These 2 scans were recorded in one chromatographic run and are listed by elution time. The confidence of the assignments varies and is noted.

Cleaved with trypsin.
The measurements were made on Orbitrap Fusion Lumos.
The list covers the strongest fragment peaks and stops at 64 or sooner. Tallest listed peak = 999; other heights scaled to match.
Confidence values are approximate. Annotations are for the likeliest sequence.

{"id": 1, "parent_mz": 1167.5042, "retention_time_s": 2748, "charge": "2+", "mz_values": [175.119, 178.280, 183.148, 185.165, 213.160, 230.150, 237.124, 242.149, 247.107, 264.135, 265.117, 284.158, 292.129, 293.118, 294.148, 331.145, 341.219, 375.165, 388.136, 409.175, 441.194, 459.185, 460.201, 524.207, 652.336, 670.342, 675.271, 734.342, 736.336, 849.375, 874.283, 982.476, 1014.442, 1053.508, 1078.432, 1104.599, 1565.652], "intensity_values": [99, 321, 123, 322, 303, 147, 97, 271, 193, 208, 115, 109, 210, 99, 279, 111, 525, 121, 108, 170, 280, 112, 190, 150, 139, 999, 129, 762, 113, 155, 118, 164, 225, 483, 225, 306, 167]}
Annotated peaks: 294.148 = y2+ | 409.175 = y3+ | 524.207 = y4+ | 734.342 = y6+ | 849.375 = y7+ | 1078.432 = y10+ | 213.160 = b2+ | 341.219 = b3+ | 230.150 = y2-CH4SO+ | 460.201 = y4-CH4SO+ | 670.342 = y6-CH4SO+ | 1014.442 = y10-CH4SO+ | 185.165 = a2+ | 388.136 = internal EEE
Top hit: VLQYTTYEEEGGDDPLN[Deamidated]DM[Oxidation]K
Reliability: 0.90
Neutral mass: 2332.994 Da
Residues the ladder does not order: V1-L2, Y4-E10, G11-D13, P15-L16, M19-K20

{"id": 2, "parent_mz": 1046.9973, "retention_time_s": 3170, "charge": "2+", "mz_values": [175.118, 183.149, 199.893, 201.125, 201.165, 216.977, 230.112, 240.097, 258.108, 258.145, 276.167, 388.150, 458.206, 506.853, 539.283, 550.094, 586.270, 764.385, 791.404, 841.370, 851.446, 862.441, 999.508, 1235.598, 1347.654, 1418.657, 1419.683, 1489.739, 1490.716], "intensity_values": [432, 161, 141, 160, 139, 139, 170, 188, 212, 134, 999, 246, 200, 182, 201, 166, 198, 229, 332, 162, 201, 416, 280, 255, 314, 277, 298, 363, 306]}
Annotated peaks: none made
Top hit: unknown
Neutral mass: 2091.980 Da